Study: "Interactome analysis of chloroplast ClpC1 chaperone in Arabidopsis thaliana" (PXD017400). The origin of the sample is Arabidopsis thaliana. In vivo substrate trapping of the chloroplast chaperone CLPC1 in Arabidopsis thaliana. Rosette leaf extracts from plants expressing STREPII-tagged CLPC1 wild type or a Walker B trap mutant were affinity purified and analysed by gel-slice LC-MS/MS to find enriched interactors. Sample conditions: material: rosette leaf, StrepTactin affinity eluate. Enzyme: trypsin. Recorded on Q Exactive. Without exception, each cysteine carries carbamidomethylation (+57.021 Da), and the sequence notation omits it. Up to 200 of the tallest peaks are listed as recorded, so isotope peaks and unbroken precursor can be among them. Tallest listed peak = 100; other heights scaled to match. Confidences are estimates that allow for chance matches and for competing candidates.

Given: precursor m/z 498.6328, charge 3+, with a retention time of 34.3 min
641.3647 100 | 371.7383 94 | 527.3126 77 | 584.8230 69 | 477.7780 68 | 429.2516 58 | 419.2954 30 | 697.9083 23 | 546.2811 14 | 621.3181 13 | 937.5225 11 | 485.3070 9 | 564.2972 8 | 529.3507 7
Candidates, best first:
* VLIDVPN[Deamidated]GRLGLAR, probability 98%
PTMs: deamidation on N7 | Explained intensity: 87% | Bonds covered: 8 of 13 | Residues whose order the peaks leave open: G8-R9, L10-R14
Ions assigned: y12++ 641.3647, y7++ 371.7383, y10++ 527.3126, y11++ 584.8230, y9++ 477.7780, y8++ 429.2516, y13++ 697.9083, y9-NH3 937.5225, y5 529.3507